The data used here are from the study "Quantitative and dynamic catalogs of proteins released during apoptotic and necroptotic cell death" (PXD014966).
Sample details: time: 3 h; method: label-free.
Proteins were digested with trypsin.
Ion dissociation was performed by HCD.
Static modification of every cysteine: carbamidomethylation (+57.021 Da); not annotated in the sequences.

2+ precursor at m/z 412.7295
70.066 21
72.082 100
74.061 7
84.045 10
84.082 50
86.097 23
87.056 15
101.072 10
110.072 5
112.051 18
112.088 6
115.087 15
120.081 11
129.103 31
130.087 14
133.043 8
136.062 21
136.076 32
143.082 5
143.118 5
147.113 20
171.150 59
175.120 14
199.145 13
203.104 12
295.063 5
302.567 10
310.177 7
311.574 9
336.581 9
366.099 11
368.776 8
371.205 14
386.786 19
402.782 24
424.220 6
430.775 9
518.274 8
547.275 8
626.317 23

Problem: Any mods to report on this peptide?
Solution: Nope.

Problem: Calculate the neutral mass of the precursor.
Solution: That works out to 823.444 Da: (m/z − 1.00728) × 2.

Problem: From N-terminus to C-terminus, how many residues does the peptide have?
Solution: Its length is 7 residues.

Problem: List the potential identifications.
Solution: VVTTNYK
Confidence: 95%

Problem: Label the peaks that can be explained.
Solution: 72.082 imm. V, 74.061 imm. T, 84.082 imm. K-NH3, 87.056 imm. N, 129.103 y1-H2O, 130.087 y1-NH3, 136.076 imm. Y, 147.113 y1, 171.150 a2, 199.145 b2, 310.177 y2, 424.220 y3, 626.317 y5

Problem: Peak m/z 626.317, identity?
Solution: The ion at m/z 626.317 is y5, corresponding to the last 5 residues (TTNYK), charge 1+.

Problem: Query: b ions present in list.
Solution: b2.